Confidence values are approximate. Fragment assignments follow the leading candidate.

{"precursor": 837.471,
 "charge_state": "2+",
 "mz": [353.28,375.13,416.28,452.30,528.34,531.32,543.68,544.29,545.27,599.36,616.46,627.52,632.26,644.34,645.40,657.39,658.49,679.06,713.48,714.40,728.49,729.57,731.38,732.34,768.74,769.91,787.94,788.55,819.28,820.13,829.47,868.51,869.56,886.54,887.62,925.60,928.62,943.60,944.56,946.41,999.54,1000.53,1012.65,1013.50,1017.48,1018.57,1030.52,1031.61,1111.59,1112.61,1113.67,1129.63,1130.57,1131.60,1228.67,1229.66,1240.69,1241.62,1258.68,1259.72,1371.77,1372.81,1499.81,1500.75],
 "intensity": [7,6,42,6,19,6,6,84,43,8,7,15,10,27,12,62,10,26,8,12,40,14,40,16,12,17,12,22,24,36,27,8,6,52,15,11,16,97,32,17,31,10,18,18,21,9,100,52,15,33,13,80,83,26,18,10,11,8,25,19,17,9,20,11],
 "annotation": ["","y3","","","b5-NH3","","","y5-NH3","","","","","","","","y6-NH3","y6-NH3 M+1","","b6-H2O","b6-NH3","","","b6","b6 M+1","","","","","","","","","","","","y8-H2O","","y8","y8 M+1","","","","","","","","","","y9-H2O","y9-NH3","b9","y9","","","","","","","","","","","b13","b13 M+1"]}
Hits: {"KISESWRLLSVAER": "moderate, 80%", "FSALKKLVGSDQAPGR": "very low, 10%"}
Precursor neutral mass: 1672.927 Da

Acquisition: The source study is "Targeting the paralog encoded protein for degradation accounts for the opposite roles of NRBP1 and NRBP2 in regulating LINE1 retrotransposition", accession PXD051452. The sample comes from Homo sapiens. Protein cleavage by trypsin. Fragment m/z values are accurate only to about 0.5.